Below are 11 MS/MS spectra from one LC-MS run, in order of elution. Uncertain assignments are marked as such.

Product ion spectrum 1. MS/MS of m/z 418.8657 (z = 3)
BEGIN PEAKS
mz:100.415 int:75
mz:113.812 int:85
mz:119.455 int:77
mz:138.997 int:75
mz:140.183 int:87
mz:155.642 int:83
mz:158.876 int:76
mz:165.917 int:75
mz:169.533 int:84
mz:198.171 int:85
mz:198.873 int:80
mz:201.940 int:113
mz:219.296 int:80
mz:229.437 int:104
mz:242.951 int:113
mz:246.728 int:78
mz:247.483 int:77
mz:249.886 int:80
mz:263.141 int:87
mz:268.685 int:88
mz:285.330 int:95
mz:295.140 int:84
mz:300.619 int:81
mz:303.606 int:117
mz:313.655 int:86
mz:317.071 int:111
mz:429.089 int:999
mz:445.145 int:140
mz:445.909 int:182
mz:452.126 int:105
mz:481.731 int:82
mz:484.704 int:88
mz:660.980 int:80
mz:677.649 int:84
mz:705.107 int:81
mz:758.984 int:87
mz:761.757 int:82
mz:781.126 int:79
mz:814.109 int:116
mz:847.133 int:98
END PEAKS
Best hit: unidentified
Precursor neutral mass: 1253.575 Da

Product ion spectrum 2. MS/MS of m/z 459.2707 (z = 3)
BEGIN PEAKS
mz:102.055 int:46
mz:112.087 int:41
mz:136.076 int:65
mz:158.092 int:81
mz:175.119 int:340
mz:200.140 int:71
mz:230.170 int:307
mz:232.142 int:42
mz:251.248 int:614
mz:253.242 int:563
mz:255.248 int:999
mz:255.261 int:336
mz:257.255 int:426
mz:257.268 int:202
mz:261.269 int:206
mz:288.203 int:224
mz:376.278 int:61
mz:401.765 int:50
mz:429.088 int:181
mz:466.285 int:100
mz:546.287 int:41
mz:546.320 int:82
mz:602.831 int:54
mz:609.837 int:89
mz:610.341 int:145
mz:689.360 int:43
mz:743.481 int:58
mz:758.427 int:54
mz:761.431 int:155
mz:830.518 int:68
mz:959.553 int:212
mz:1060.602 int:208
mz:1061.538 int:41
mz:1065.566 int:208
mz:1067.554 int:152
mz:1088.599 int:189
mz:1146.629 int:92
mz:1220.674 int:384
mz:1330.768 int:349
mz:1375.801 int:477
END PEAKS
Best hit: [TMT6plex]-NK[TMT6plex]EEELR
Confidence: moderate, 65%
Precursor neutral mass: 1374.790 Da
Ion assignments: 102.055 (immonium E), 112.087 (immonium R-NH3), 158.092 (y1-NH3+), 175.119 (y1+), 230.170 (cleaved tag), 288.203 (y2+), 546.287 (y4+), 830.518 (b3+), 959.553 (b4+), 1060.602 (a5+), 1088.599 (b5+), 1375.801 (p+)

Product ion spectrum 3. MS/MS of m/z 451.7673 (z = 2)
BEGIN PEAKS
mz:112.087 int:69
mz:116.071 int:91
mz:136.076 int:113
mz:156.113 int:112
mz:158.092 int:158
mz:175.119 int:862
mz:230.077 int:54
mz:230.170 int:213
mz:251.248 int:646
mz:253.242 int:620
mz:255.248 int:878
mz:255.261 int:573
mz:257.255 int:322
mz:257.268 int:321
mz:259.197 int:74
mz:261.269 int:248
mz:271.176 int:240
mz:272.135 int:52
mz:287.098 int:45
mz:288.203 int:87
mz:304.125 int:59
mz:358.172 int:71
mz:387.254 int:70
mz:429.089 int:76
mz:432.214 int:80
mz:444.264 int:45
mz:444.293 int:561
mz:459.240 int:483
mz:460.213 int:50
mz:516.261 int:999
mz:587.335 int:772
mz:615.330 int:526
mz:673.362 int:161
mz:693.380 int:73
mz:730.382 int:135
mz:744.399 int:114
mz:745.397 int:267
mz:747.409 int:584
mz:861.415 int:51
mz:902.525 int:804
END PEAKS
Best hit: [TMT6plex]-GGDGVIR
Confidence: weak, 50%
Precursor neutral mass: 901.520 Da
Ion assignments: 112.087 (immonium R-NH3), 158.092 (y1-NH3+), 175.119 (y1+), 230.077 (int. GDG), 230.170 (cleaved tag), 259.197 (a1+), 271.176 (y2-NH3+), 288.203 (y2+), 444.293 (y4+), 459.240 (b3+), 516.261 (b4+), 587.335 (a5+), 615.330 (b5+), 902.525 (p+)

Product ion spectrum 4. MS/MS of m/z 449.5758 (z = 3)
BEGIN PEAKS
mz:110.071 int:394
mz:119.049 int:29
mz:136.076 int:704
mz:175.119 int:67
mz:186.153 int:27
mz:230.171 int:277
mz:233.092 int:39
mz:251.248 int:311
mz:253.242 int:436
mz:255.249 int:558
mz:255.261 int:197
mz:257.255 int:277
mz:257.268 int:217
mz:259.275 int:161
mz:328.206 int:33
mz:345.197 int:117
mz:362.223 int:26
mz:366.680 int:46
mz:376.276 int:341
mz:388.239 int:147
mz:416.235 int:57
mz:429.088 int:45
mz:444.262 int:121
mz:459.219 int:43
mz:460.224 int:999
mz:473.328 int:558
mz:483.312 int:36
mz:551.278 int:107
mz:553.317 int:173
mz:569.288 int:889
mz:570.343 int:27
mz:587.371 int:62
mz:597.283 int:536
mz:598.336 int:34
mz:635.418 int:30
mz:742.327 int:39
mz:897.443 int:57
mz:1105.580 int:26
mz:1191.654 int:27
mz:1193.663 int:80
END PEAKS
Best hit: [TMT6plex]-DDHYNPK[TMT6plex]
Confidence: strong, 90%
PTMs: a TMT 6/10/11-plex tag on the N-terminus and a TMT 6/10/11-plex tag on K7 | Molecular formula: C54[13C]8H93N13[15N]2O18 | From protein: RNA binding motif protein X-linked (A0A3Q2FP51) | Precursor neutral mass: 1345.706 Da | Order not fixed by the main ion series: none
Ion assignments: 110.071 (immonium H), 136.076 (immonium Y), 230.171 (cleaved tag), 345.197 (b1+), 376.276 (y1+), 460.224 (b2+), 473.328 (y2+), 569.288 (a3+), 570.343 (y3-NH3+), 587.371 (y3+), 597.283 (b3+)

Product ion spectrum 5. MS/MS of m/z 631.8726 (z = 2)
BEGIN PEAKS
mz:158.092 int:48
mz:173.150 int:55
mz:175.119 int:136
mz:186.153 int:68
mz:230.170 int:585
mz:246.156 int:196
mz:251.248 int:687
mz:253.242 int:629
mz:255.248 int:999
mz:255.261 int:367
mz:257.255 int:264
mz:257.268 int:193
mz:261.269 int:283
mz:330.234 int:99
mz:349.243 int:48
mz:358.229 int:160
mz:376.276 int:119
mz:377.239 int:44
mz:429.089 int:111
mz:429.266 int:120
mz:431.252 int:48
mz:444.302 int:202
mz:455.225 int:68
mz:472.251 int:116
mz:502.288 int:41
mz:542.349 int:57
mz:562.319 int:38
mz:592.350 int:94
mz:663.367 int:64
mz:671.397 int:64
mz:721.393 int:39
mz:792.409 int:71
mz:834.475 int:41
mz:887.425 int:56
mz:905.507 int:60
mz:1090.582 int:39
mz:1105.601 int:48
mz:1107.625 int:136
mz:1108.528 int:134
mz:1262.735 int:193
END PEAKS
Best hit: [TMT6plex]-QALESEK[TMT6plex]
Confidence: moderate, 70%
Precursor neutral mass: 1261.731 Da
Ion assignments: 230.170 (cleaved tag), 330.234 (a1+), 358.229 (b1+), 376.276 (y1+), 429.266 (b2+), 542.349 (b3+), 592.350 (y3+), 671.397 (b4+), 721.393 (y4+), 834.475 (y5+), 905.507 (y6+), 1262.735 (p+)
Probable second peptide in the scan: [TMT6plex]-FQGTEPEAR, 2+, precursor 632.33. Ions: 175.119 (y1+), 246.156 (y2+), 472.251 (y4+), 562.319 (b3+), 663.367 (b4+), 792.409 (b5+), 887.425 (y8+)

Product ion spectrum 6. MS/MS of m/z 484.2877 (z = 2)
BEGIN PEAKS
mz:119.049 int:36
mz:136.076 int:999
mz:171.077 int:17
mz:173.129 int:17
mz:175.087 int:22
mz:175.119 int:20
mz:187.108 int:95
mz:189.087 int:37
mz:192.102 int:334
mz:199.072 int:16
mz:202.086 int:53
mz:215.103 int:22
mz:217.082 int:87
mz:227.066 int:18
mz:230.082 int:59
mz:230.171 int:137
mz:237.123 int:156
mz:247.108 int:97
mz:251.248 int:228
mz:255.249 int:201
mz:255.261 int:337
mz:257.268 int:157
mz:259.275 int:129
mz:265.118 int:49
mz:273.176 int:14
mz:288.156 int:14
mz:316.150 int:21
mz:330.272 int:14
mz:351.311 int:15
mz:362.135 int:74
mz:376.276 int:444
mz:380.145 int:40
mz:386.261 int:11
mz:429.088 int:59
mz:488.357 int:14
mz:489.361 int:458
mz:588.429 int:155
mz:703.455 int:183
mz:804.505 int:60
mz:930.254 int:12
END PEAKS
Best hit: no peptide assigned
Precursor neutral mass: 966.561 Da

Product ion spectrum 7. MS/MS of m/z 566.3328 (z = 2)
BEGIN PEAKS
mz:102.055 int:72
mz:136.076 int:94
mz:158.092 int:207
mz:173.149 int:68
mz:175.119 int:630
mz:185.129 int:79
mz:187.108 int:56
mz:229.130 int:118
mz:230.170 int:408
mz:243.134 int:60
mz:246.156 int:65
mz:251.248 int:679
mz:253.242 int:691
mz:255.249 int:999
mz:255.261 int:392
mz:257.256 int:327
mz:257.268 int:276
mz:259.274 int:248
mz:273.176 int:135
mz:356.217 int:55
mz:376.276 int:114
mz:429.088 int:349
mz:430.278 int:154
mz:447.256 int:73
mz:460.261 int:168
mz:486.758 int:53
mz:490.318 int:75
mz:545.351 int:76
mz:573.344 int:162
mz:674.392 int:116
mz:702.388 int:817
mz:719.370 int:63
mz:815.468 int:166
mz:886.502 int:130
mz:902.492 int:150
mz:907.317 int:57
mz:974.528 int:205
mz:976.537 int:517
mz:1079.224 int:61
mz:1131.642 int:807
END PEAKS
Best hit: [TMT6plex]-TELEIAAR
Confidence: strong, 95%
PTMs: a TMT 6/10/11-plex tag on the N-terminus | Molecular formula: C46[13C]4H87N12[15N]O16 | From protein: V-type proton ATPase subunit D (A0A3Q2CBW5) | Precursor neutral mass: 1130.651 Da | Order not fixed by the main ion series: T1-E2
Ion assignments: 102.055 (immonium E), 158.092 (y1-NH3+), 175.119 (y1+), 229.130 (y2-NH3+), 230.170 (cleaved tag), 246.156 (y2+), 356.217 (int. LEI), 430.278 (y4+), 460.261 (b2+), 545.351 (a3+), 573.344 (b3+), 674.392 (a4+), 702.388 (b4+), 815.468 (b5+), 886.502 (b6+)

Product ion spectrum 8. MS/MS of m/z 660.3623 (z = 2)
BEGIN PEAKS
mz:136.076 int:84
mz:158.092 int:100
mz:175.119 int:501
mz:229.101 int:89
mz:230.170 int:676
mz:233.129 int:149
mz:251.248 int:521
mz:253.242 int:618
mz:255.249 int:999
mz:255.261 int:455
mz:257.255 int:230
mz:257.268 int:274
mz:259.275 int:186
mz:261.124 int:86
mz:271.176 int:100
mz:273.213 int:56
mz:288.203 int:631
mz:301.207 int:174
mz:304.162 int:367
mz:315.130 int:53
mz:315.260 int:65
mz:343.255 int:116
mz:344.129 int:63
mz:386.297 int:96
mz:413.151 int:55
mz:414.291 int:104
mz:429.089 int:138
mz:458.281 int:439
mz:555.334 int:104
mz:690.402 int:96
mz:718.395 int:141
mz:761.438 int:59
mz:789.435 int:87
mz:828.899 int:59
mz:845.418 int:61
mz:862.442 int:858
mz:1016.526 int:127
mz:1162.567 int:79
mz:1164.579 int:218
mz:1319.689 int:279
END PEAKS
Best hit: [TMT6plex]-LDPYAQDLR
Confidence: strong, 95%
PTMs: a TMT 6/10/11-plex tag on the N-terminus | Molecular formula: C56[13C]4H95N14[15N]O18 | From protein: Apolipoprotein A-IV-like (A0A3Q2G1N4) | Precursor neutral mass: 1318.710 Da | Order not fixed by the main ion series: Q6-D7
Ion assignments: 136.076 (immonium Y), 158.092 (y1-NH3+), 175.119 (y1+), 230.170 (cleaved tag), 271.176 (y2-NH3+), 288.203 (y2+), 315.130 (int. AQD), 315.260 (a1+), 343.255 (b1+), 458.281 (b2+), 555.334 (b3+), 690.402 (a4+), 718.395 (b4+), 761.438 (a5+), 789.435 (b5+), 845.418 (y7-NH3+), 862.442 (y7+)

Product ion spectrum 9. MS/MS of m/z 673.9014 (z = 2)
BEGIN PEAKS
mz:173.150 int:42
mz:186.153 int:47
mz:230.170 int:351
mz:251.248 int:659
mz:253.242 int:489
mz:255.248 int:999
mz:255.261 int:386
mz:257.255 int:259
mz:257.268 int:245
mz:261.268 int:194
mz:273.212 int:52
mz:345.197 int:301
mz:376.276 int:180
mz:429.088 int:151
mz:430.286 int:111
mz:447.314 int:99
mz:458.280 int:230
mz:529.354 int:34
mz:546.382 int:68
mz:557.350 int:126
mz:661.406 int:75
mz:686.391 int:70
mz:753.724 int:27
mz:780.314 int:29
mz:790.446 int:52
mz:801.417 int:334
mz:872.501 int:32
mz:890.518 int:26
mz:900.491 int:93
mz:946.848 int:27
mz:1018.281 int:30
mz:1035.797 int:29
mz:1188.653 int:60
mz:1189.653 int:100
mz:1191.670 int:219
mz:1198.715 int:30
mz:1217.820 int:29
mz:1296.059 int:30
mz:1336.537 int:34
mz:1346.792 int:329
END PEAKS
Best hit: [TMT6plex]-DLVEDVAK[TMT6plex]
Confidence: strong, 95%
PTMs: a TMT 6/10/11-plex tag on the N-terminus and a TMT 6/10/11-plex tag on K8 | Molecular formula: C54[13C]8H105N11[15N]2O19 | From protein: Formiminotransferase cyclodeaminase N-terminal like 1 (A0A3Q2CLC2) | Precursor neutral mass: 1345.788 Da | Order not fixed by the main ion series: none
Ion assignments: 230.170 (cleaved tag), 345.197 (b1+), 376.276 (y1+), 430.286 (a2+), 447.314 (y2+), 458.280 (b2+), 529.354 (a3+), 546.382 (y3+), 557.350 (b3+), 661.406 (y4+), 686.391 (b4+), 790.446 (y5+), 801.417 (b5+), 872.501 (y6-NH3+), 900.491 (b6+), 1346.792 (p+)

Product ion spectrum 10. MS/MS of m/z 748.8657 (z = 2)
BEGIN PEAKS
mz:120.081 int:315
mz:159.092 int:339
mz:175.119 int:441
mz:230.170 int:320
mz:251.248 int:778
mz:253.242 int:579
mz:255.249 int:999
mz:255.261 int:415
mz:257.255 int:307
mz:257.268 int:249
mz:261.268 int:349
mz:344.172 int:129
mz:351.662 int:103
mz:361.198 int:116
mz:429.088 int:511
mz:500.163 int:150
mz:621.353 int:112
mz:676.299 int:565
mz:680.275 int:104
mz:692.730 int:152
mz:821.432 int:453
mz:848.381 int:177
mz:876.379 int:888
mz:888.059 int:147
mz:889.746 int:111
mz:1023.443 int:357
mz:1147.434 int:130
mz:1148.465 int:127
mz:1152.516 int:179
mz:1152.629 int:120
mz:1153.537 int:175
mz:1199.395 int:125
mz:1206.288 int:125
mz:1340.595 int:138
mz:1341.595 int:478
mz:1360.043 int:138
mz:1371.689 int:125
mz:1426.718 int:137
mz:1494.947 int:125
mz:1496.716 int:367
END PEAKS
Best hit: [TMT6plex]-DSEDAEFLWR
Confidence: strong, 95%
PTMs: a TMT 6/10/11-plex tag on the N-terminus | Molecular formula: C64[13C]4H98N15[15N]O22 | From protein: Regulator of microtubule dynamics protein 1 (A0A3Q2DIT2) | Precursor neutral mass: 1495.717 Da | Order not fixed by the main ion series: D1-D4, A5-E6
Ion assignments: 120.081 (immonium F), 159.092 (immonium W), 175.119 (y1+), 230.170 (cleaved tag), 344.172 (y2-NH3+), 361.198 (y2+), 621.353 (y4+), 676.299 (b4+), 821.432 (y6+), 848.381 (a6+), 876.379 (b6+), 1023.443 (b7+), 1496.716 (p+)

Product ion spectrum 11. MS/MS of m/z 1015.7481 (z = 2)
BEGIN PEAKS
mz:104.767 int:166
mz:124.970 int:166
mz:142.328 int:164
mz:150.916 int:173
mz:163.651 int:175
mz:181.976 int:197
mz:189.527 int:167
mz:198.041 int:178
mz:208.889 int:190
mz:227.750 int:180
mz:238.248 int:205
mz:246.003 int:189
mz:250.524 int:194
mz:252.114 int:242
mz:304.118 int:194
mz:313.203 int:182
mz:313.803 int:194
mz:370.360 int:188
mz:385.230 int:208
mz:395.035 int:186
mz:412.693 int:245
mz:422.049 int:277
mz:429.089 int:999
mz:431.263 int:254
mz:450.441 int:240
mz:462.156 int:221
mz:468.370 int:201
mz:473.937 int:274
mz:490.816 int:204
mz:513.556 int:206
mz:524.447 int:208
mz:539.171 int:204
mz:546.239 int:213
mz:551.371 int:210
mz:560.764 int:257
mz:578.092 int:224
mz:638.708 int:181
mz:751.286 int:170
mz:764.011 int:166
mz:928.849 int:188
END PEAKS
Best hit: not identified
Precursor neutral mass: 2029.482 Da

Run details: The sample was taken from Cyprinodon variegatus. Experimental condition: run type: fraction series; material: liver; sex: male; TMT mix: 5 ethinyl estradiol 100 ng/L pools and 5 solvent control (DMSO) pools; time: 7 days exposure. Digestion protease: trypsin. Instrument | LTQ Orbitrap Elite.